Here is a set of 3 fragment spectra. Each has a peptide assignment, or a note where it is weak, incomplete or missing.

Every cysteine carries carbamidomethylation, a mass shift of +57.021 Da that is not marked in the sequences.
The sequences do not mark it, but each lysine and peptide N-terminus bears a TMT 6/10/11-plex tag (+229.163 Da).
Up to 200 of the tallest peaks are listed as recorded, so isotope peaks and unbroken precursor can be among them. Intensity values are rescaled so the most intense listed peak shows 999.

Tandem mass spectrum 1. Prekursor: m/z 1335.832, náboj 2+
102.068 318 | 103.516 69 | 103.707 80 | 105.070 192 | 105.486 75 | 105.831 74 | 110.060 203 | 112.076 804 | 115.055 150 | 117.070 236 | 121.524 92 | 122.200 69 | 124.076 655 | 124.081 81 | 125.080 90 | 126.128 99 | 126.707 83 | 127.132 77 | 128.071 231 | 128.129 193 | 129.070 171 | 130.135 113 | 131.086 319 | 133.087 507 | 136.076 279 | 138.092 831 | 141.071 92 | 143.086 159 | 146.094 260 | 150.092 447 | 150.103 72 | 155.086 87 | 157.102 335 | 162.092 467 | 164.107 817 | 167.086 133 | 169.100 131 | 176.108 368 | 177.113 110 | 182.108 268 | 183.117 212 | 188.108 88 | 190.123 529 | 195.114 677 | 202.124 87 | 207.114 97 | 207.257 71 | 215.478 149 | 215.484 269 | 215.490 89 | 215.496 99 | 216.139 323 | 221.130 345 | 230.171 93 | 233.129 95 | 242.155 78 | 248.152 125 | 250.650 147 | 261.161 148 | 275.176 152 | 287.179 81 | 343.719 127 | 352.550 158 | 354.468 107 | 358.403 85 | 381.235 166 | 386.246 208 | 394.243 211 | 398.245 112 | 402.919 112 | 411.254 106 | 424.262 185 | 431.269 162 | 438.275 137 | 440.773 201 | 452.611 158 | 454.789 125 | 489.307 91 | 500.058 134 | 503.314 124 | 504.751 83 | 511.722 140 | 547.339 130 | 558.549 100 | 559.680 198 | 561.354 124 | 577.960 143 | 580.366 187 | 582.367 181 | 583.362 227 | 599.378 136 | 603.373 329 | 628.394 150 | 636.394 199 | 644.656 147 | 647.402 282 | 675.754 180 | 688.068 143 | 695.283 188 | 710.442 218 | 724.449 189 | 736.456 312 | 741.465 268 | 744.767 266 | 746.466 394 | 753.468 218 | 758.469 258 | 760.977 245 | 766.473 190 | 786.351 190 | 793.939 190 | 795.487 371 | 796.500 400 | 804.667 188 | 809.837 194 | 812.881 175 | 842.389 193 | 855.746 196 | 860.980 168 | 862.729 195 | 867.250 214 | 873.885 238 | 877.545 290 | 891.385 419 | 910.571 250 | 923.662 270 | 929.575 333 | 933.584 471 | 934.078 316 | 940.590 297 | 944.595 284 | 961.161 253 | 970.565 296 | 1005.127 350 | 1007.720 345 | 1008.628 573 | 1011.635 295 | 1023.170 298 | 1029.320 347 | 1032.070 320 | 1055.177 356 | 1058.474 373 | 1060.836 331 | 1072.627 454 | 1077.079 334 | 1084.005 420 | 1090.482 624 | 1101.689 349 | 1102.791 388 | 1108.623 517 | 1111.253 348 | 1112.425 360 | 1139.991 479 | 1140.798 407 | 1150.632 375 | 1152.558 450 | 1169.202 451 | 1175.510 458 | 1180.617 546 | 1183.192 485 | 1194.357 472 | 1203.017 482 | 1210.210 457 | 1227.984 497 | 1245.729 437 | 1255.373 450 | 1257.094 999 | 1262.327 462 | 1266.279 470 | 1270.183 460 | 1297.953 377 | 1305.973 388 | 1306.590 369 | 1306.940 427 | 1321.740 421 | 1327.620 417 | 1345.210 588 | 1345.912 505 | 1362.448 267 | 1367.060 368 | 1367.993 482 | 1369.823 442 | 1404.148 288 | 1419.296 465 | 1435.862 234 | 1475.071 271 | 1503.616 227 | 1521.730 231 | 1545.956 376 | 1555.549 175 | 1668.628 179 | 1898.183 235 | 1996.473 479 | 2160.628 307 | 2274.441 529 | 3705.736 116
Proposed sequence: ELVAEKQLTKPQELK
Chance of being right: 45%
Close rivals: something unlisted (55%)
Annotated peaks:
126.128: tag reporter
127.132: tag reporter
128.129: tag reporter
130.135: tag reporter
230.171: tag ion
746.466: y4
1369.823: b8

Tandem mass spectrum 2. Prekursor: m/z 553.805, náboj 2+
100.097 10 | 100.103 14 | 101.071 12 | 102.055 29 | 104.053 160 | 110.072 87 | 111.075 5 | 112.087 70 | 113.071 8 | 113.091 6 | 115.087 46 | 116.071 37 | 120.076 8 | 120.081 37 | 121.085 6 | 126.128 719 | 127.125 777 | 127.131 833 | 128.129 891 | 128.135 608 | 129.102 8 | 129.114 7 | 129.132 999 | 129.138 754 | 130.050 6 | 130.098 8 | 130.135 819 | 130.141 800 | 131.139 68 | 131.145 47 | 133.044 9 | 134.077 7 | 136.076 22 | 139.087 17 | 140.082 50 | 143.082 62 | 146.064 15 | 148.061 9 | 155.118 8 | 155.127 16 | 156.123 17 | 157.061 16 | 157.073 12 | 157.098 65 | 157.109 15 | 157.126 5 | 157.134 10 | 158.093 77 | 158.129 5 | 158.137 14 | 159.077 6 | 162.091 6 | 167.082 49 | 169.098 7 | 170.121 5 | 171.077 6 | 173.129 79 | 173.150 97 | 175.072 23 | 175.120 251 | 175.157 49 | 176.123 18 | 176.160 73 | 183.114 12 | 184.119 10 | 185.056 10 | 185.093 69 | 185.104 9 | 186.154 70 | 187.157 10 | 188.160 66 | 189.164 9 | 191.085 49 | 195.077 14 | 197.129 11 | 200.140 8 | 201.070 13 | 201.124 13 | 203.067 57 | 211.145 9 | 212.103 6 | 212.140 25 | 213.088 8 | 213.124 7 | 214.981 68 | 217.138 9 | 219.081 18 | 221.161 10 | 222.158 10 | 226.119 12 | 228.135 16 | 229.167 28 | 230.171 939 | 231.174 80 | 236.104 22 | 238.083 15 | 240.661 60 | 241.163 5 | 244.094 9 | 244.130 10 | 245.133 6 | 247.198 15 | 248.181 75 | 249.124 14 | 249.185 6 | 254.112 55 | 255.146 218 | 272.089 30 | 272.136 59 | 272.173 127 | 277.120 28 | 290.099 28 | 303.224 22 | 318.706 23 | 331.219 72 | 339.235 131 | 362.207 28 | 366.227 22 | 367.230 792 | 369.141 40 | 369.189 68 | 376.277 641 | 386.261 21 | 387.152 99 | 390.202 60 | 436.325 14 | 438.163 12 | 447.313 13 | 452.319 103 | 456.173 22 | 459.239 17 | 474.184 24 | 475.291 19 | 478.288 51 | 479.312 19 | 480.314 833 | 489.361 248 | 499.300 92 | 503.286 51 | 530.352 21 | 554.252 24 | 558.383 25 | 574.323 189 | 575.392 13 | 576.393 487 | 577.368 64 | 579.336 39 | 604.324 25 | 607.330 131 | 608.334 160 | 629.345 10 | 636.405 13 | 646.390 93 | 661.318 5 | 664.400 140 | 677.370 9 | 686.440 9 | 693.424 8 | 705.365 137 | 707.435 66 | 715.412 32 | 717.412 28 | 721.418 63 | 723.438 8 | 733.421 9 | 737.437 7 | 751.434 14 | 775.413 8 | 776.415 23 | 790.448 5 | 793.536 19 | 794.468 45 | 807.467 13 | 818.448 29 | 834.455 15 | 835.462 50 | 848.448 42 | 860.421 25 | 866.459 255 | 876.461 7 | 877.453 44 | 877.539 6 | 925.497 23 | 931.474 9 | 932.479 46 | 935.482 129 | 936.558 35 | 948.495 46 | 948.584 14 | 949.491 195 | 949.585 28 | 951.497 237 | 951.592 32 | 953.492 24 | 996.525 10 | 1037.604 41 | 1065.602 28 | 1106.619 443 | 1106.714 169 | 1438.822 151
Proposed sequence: CLAMINR
Chance of being right: 75%
Close rivals: something unlisted (25%)
Annotated peaks:
104.053: Imm-M
112.087: Imm-R-17
113.091: Imm-R-17 13C
126.128: tag reporter
127.125: tag reporter
127.131: tag reporter
128.129: tag reporter
128.135: tag reporter
129.114: Imm-R
129.132: tag reporter
129.138: tag reporter
130.135: tag reporter
130.141: tag reporter
131.139: tag reporter
131.145: tag reporter
133.044: Imm-C(cam)
157.109: y1-18
158.093: y1-17
175.120: y1
176.123: y1 13C
230.171: tag ion
231.174: tag ion 13C
272.136: y2-17
362.207: a1
390.202: b1
475.291: a2
503.286: b2
574.323: b3
604.324: y5
677.370: a4
705.365: b4
717.412: y6
790.448: a5
818.448: b5

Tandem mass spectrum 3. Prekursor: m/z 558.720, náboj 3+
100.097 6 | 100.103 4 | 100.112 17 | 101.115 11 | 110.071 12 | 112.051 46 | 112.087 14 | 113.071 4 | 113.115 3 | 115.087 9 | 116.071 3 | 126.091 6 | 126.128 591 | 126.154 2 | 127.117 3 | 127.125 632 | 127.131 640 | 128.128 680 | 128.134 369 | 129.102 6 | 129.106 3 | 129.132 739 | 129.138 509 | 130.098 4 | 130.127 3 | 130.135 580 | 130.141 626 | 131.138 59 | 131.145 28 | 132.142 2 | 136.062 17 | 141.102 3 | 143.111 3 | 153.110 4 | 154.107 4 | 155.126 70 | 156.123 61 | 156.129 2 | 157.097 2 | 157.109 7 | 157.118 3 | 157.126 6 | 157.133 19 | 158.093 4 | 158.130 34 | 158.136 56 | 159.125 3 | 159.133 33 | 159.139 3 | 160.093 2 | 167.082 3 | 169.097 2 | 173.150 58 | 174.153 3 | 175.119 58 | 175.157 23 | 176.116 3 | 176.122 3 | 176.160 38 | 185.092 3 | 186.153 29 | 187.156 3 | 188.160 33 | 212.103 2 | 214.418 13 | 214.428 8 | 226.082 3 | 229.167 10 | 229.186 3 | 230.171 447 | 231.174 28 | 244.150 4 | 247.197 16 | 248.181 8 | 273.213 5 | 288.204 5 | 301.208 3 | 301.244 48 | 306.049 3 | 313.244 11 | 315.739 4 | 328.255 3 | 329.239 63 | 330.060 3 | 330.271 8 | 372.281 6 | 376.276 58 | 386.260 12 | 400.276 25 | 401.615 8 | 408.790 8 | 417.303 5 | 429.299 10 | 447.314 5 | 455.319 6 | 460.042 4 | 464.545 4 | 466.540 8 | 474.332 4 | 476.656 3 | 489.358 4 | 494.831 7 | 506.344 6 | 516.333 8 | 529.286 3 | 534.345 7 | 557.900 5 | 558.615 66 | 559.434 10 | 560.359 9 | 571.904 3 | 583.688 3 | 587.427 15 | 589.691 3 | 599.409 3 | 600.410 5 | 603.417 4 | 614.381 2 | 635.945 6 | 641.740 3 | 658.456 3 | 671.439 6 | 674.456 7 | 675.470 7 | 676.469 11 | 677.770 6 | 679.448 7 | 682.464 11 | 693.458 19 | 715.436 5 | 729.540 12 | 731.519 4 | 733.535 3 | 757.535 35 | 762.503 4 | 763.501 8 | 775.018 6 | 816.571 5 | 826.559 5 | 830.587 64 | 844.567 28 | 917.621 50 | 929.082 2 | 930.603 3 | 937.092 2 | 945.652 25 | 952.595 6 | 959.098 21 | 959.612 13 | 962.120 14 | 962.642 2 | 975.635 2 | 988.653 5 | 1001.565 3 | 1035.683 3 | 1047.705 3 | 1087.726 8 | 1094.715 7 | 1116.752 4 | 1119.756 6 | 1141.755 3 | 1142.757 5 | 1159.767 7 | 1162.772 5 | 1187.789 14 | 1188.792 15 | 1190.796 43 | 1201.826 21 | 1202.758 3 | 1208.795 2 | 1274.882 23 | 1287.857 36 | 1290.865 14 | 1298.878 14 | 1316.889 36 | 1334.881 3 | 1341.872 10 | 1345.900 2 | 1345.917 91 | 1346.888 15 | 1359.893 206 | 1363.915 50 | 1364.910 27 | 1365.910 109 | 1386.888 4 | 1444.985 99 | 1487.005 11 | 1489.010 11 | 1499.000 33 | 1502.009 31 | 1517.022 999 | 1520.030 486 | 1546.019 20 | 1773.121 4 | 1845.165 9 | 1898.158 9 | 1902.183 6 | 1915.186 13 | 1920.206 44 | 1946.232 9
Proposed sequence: VAKSPKK
Chance of being right: 75%
Close rivals: something unlisted (25%)
Annotated peaks:
126.128: tag reporter
127.125: tag reporter
127.131: tag reporter
128.128: tag reporter
128.134: tag reporter
129.132: tag reporter
129.138: tag reporter
130.127: tag reporter
130.135: tag reporter
130.141: tag reporter
131.138: tag reporter
131.145: tag reporter
132.142: tag reporter 13C
230.171: tag ion
231.174: tag ion 13C
301.244: a1
329.239: b1
372.281: a2
376.276: y1
400.276: b2
729.540: a3
733.535: y2
757.535: b3
816.571: a4
826.559: b4-18
830.587: y3
844.567: b4
917.621: y4
1274.882: y5
1298.878: b6
1345.917: y6

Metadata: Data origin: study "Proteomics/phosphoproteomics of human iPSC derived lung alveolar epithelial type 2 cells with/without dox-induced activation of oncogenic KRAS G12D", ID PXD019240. Taxon: Homo sapiens. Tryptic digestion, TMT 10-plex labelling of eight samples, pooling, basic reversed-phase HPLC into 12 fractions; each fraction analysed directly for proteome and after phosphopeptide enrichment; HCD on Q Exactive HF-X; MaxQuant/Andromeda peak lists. The digesting enzyme was trypsin. Spectra were acquired on Q Exactive HF-X. Peaks come from MaxQuant's processed lists, in which most multiply charged fragments are given as 1+.